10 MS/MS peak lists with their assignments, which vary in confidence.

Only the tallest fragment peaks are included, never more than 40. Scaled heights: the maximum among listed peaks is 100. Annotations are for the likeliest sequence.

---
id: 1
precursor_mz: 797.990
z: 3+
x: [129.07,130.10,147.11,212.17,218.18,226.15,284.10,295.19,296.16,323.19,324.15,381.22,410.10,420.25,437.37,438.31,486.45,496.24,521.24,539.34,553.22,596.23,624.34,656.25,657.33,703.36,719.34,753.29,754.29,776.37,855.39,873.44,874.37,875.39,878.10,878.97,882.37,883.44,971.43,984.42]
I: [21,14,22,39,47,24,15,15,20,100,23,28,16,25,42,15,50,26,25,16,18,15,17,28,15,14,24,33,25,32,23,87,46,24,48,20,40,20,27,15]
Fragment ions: nothing assigned
Peptide: unknown

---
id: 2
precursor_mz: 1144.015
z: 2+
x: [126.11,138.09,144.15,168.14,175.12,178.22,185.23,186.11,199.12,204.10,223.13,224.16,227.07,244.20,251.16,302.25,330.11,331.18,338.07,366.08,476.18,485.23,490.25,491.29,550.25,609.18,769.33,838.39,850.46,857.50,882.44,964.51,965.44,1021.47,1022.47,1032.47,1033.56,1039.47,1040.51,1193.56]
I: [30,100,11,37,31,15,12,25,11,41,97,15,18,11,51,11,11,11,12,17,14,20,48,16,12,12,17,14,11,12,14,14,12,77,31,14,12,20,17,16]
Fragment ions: nothing assigned
Peptide: unassigned

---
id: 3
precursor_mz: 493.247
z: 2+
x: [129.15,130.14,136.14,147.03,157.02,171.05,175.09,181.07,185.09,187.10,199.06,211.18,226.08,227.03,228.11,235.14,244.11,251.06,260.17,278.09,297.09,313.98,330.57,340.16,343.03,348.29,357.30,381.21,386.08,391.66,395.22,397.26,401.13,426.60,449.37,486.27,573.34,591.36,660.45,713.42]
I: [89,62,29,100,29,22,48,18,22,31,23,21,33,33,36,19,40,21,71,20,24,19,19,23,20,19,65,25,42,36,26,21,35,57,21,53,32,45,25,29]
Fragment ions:
y1 +K 147.03
y2 +L 260.17
y3 +H 397.26
y5 +PP 591.36
b2 +VQ 228.11
y1-H2O 129.15
y6-H3PO4 660.45
b2-NH3 211.18
b3-H3PO4 297.09
b3 or y7-H3PO4^2 395.22
Peptide: VQS(ph)PPHLK
Assignment confidence: 0.90
Monoisotopic mass: 984.4794 Da

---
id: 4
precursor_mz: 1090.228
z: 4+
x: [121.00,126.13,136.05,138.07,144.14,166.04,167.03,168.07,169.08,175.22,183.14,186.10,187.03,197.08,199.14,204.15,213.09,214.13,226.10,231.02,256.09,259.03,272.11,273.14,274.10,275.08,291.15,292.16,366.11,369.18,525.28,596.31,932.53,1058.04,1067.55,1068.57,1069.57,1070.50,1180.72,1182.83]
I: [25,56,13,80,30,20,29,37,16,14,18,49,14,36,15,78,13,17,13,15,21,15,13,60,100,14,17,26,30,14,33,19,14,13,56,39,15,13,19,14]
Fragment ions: nothing assigned
Peptide: unknown

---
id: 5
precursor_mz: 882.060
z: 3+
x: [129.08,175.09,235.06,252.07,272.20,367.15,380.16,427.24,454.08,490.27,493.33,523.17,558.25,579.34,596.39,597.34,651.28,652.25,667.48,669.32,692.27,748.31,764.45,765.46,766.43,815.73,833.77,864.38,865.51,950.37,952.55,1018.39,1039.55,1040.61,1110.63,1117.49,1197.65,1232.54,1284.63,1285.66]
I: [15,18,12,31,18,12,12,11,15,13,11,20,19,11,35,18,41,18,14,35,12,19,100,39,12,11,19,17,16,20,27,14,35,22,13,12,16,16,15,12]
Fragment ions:
y1 +R 175.09
y2 +P 272.20
y5 +PNL 596.39
y6 +A 667.48
y7 +P 764.45
y8 +T 865.51
y9 +S 952.55
y10 +S 1039.55
y11 +A 1110.63
y12 +S 1197.65
y13 +S 1284.63
b2 +NH 252.07
b3 +D 367.15
b4 +S 454.08
b6 +SQ 669.32
b11 1232.54
y5-NH3 579.34
b2-NH3 235.06
b5-H2O 523.17
b6-H2O 651.28
b7-H2O 748.31
b9-H3PO4 950.37
a10 1117.49
y7+i 765.46
y10+i 1040.61
y13+i 1285.66
Peptide: NHDSSQPTT(ph)PSQSSASSTPAPNLPR
Assignment confidence: 0.65
Runners-up: NHDSSQPT(ph)TPSQSSASSTPAPNLPR (confidence 0.20); NHDSSQPTTPS(ph)QSSASSTPAPNLPR (confidence 0.10)
Positional isomers that this scan does not fully resolve.

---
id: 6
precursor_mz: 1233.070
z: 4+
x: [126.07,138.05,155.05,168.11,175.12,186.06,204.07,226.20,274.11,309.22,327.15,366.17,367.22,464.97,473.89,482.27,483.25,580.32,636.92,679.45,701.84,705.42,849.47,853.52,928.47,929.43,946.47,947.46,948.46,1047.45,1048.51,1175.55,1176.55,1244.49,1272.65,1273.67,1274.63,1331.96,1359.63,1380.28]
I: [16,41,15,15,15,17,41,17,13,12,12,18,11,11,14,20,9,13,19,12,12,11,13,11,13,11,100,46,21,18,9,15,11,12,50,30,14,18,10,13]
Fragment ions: nothing assigned
Peptide: unidentified

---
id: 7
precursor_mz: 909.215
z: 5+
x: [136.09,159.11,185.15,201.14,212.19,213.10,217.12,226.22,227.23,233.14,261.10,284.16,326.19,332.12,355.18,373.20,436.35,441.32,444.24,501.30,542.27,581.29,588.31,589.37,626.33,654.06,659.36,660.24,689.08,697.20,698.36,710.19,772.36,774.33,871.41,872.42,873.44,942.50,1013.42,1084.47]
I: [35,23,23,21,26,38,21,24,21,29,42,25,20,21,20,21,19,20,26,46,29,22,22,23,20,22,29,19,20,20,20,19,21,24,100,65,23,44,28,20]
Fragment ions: nothing assigned
Peptide: none found

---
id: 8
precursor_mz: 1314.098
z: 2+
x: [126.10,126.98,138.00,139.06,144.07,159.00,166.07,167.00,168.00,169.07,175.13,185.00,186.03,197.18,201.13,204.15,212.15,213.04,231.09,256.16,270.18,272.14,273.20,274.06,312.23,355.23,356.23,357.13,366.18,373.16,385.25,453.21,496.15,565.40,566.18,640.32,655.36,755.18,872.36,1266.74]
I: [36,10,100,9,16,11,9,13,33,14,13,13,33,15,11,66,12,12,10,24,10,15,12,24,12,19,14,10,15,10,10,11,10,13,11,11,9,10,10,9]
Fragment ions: nothing assigned
Peptide: no peptide assigned

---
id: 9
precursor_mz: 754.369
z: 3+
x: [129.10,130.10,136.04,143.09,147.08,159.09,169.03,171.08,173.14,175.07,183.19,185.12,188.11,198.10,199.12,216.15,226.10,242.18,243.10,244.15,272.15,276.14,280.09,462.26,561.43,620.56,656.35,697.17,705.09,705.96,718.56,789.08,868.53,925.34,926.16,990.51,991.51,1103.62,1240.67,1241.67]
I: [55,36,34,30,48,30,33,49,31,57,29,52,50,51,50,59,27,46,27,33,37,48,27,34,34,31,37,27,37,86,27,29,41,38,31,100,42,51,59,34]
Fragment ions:
y1 +R 175.07
y2 +T 276.14
y4 +GE 462.26
y5 +V 561.43
y9 990.51
y10 +I 1103.62
y11 +H 1240.67
y13^2 +PV 718.56
b2 +NT 216.15
y15-H3PO4^2 789.08
b2-H2O 198.10
a2 188.11
y9+i 991.51
y11+i 1241.67
Peptide: NTVNGTGT(ph)PVHISTLQVGETR
Assignment confidence: 0.90
Runners-up: NTVNGT(ph)GTPVHISTLQVGETR (confidence 0.05)
Positional isomers that this scan does not fully resolve.
Monoisotopic mass: 2260.0849 Da

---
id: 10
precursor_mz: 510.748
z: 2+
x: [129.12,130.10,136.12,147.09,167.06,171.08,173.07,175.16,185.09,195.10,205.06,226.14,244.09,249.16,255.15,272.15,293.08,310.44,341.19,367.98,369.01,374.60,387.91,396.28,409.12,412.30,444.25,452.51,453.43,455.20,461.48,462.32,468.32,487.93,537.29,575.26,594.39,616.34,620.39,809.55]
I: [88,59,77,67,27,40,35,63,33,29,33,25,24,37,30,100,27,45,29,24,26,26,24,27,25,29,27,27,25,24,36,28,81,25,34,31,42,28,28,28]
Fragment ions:
y1 +R 175.16
y2 +P 272.15
y4 +PV 468.32
b2 +LG 171.08
y5-H3PO4 537.29
y8-H3PO4 809.55
b5-H3PO4 455.20
y6^2 or b4-NH3 369.01
precursor-H3PO4^2 461.48
Peptide: LGNTS(ph)PVPR
Assignment confidence: 0.90
Runners-up: LGNT(ph)SPVPR (confidence 0.05)
Positional isomers that this scan does not fully resolve.
Monoisotopic mass: 1019.4801 Da

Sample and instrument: The origin of the sample is Mus musculus. Instrument | Orbitrap Fusion Lumos. Fragment m/z values are accurate only to about 0.5.